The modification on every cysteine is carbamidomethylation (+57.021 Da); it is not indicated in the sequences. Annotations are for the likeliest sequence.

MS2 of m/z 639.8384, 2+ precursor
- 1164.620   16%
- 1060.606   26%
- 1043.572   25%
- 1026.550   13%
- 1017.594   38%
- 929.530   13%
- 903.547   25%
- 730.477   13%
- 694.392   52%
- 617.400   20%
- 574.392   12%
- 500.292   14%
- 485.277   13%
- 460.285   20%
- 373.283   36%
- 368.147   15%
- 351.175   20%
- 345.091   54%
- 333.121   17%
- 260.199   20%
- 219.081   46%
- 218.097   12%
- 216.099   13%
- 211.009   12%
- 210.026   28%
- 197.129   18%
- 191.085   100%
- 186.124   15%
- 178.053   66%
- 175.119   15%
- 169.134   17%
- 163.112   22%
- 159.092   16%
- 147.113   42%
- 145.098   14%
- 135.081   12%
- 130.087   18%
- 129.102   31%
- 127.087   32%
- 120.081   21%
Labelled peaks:
ion	m/z
y1	147.113
y2	260.199
y3	373.283
y5	617.400
y6	730.477
y9	1060.606
b2	219.081
b3	333.121
y1-H2O	129.102
y1-NH3	130.087
y8-NH3	929.530
y9-NH3	1043.572
a2	191.085
ID: M[Oxidation]ANTDLSR[Deamidated]LLK
Match confidence: 0.90
Formula: C53H95N15O19S
Mass error: -2.1 ppm
Matched intensity: 40%
Backbone bonds with an ion: 7 of 10
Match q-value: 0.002
Order taken from the database: M1-A2, T4-D5, S7-R8

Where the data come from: The peptides result from digestion with trypsin. MS2 spectra: HCD, acquired on Q Exactive.